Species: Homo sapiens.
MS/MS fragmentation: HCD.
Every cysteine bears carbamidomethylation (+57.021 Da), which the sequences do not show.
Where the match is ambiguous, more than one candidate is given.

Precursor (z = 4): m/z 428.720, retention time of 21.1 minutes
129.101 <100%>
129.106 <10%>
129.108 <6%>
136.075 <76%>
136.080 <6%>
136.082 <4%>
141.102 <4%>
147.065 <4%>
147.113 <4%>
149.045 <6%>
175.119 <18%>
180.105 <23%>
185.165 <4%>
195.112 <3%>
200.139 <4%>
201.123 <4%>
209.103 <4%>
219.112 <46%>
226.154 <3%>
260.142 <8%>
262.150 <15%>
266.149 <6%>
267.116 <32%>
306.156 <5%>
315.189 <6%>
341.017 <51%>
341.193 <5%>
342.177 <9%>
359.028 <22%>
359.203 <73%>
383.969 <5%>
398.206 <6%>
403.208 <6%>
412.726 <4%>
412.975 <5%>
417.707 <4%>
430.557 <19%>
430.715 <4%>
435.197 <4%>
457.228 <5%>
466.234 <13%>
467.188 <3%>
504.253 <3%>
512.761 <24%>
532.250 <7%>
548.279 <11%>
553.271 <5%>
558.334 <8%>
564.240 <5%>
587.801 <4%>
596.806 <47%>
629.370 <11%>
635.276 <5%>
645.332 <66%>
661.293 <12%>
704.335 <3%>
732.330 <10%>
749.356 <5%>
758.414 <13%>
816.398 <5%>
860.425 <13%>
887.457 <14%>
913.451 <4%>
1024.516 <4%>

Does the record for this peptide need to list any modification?
No reportable modification.

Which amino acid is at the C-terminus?
Arginine, symbol R.

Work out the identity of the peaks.
  175.119 y1 +R
  262.150 y2 +S
  359.203 y3 +P
  180.105 y3(2+)
  558.334 y5 +KA
  629.370 y6 +A
  315.189 y6(2+)
  758.414 y7 +E
  887.457 y8 +E
  1024.516 y9 +H
  512.761 y9(2+)
  342.177 y9(3+)
  548.279 y10(2+) +A
  596.806 y11(2+) +P
  398.206 y11(3+)
  645.332 y12(2+) +P
  430.557 y12(3+)
  341.193 y3-H2O
  504.253 y9-NH3(2+)
  587.801 y11-H2O(2+)
  267.116 a2
  195.112 int PP
  200.139 int AK
  209.103 int AH
  226.154 int KP
  260.142 int MK
  266.149 int PPA
  306.156 int PAH
  403.208 int PPAH
  435.197 int PAHE
  467.188 int AHEE
  532.250 int PPAHE
  564.240 int PAHEE
  635.276 int PAHEEA
  661.293 int PPAHEE
  136.075 imm(Y)

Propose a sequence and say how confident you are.
YMKPPAHEEAKAPSR [confident]

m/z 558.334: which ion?
m/z 558.334 is due to y5, that is, the last 5 residues (KAPSR), charge 1+.